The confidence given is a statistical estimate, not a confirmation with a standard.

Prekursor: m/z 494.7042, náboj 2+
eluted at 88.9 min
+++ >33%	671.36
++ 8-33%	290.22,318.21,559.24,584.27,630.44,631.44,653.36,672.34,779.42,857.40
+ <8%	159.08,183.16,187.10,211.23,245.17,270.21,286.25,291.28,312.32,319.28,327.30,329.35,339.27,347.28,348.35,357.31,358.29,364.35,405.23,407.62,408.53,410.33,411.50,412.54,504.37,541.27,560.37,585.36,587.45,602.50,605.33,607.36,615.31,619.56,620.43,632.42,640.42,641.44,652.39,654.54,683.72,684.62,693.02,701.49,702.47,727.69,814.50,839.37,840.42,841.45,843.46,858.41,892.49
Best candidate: MWSFM(+15.99)DR (99%)
PTMs: oxidation on M5
Molecular formula: C43H61N11O12S2
Calculated monoisotopic mass: 987.3943 Da
Intensity explained: 53%
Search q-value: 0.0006
Observed mass: 987.394 Da
Stretches of unproven order: F4-R7
Assignments: 671.36 y5, 318.21 b2, 290.22 y2 or a2, 672.34 y5 iso1, 584.27 y4, 857.40 y6, 653.36 y5-H2O, 405.23 b3, 858.41 y6 iso1, 159.08 imm. W, 654.54 y5-H2O iso1, 585.36 y4 iso1

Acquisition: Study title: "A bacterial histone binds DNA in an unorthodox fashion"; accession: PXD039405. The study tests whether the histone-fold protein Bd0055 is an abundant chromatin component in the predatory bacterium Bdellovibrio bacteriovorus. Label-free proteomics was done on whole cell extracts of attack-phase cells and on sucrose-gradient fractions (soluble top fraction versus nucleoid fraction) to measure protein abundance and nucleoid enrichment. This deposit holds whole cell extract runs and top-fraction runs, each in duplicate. Recorded for this sample: organism: Bdellovibrio bacteriovorus; material: cells; extract: sucrose gradient top fraction (soluble cytosolic proteins); method: LTQ Orbitrap Velos, CID, 120 min stepped gradient. The protease here was trypsin. How were the ions fragmented? By CID. Expect fragment mass errors of up to 0.5 m/z.